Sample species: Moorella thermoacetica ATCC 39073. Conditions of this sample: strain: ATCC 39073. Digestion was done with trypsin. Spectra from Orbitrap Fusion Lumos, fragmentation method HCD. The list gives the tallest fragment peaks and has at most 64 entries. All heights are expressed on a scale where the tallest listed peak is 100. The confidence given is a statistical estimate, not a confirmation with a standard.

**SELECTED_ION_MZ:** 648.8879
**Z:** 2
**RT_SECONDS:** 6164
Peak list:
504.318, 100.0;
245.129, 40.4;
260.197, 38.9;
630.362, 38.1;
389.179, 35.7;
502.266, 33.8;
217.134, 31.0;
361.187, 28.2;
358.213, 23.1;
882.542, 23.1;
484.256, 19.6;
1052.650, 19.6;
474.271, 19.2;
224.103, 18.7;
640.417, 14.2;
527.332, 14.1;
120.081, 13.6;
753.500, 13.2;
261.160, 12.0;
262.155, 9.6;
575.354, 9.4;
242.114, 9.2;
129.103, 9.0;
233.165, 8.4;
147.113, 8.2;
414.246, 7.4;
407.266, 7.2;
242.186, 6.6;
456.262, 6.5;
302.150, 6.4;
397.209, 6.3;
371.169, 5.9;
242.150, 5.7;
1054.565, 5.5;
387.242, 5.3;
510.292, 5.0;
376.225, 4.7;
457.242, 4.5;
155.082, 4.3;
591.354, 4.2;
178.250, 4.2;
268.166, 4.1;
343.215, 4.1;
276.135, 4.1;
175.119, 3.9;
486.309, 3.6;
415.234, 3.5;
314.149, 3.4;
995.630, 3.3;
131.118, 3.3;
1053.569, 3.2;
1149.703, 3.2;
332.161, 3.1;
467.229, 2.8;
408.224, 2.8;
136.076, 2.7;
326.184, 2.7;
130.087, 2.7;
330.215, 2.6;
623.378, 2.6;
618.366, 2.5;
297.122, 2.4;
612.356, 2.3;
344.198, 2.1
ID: FPGIELILAPAR (confidence 0.99)
Monoisotopic mass: 1295.7602 Da
Mass error: +0.8 ppm
Explained intensity: 31%
Bonds covered: 9 of 11
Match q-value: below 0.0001
Observed mass: 1295.761 Da
Stretches of unproven order: A9-A11
Peak assignments: immonium F 120.081, y1 175.119, a2 217.134, b2 245.129, int. PGI 268.166, b3 302.150, y3-NH3 326.184, a4 387.242, int. PGIE 397.209, y4 414.246, b4 415.234, int. PGIEL 510.292, y5 527.332, y11++ 575.354, int. PGIELI 623.378, y6 640.417, y7 753.500, y8 882.542, y9 995.630, y10 1052.650, y11 1149.703